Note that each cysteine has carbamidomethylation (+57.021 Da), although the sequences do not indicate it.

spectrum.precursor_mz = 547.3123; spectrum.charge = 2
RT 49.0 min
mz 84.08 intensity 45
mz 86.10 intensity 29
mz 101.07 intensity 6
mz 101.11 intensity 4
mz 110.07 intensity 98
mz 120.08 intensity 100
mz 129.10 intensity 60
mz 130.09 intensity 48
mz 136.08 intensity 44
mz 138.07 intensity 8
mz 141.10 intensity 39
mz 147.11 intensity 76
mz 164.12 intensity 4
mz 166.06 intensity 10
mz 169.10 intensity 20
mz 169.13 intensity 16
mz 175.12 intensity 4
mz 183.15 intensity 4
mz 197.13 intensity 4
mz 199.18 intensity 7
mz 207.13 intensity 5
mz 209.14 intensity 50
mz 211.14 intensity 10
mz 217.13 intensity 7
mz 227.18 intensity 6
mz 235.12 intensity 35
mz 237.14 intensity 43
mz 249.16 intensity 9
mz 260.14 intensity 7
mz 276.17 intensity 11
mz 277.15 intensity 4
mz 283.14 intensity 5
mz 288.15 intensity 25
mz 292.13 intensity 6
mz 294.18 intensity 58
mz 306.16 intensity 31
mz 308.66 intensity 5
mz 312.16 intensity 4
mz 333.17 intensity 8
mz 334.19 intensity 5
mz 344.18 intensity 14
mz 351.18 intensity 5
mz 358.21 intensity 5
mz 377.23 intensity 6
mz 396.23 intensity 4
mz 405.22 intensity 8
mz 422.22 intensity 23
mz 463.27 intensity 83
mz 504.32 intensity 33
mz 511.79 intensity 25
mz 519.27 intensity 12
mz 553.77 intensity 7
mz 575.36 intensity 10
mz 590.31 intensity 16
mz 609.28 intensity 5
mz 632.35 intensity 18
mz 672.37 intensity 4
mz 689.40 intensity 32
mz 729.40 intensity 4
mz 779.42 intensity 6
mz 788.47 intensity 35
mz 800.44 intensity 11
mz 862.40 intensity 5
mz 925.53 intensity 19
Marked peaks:
| m/z | ion |
|---|---|
| 84.08 | imm K-NH3 |
| 86.10 | imm L/I |
| 101.11 | imm K |
| 110.07 | imm H |
| 120.08 | imm F |
| 129.10 | y1-H2O |
| 130.09 | y1-NH3 |
| 141.10 | a2 |
| 147.11 | y1 |
| 169.10 | b2 |
| 183.15 | internal-PL-CO |
| 209.14 | internal-HV-CO |
| 211.14 | internal-PL |
| 235.12 | internal-PH |
| 237.14 | internal-HV |
| 260.14 | b5²⁺ |
| 276.17 | y2-H2O |
| 277.15 | y2-NH3 |
| 283.14 | internal-NAP |
| 288.15 | b3-H2O |
| 294.18 | y2 |
| 306.16 | b3 |
| 334.19 | internal-PHV |
| 344.18 | b7²⁺ |
| 351.18 | internal-HVN |
| 358.21 | internal-PLF |
| 377.23 | a4 |
| 396.23 | internal-NAPL |
| 405.22 | b4 |
| 422.22 | internal-HVNA |
| 463.27 | y8²⁺ |
| 504.32 | y4 |
| 511.79 | y9²⁺ |
| 519.27 | b5 |
| 575.36 | y5 |
| 590.31 | b6 |
| 672.37 | y6-NH3 |
| 689.40 | y6 |
| 788.47 | y7 |
| 800.44 | b8 |
| 925.53 | y8 |
Candidate: APHVNAPLFK
Match confidence: high, 99%
PTMs: none
Calculated monoisotopic mass: 1092.6080 Da
Bond coverage: 9 of 9
Source protein: Putative flavin reductase domain protein (PBR_1279, D8DTM8)
Protein positions: 125-134
Taxon: Segatella baroniae
Observed mass: 1092.610 Da

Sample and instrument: The sample was prepared from Segatella baroniae B14. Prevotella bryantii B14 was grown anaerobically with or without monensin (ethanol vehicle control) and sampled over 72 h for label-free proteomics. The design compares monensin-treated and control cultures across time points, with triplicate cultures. Experimental condition: strain: B14; material: cells; medium: M2-B. Proteolysis: trypsin. The instrument was Q Exactive HF, and the fragmentation method was HCD.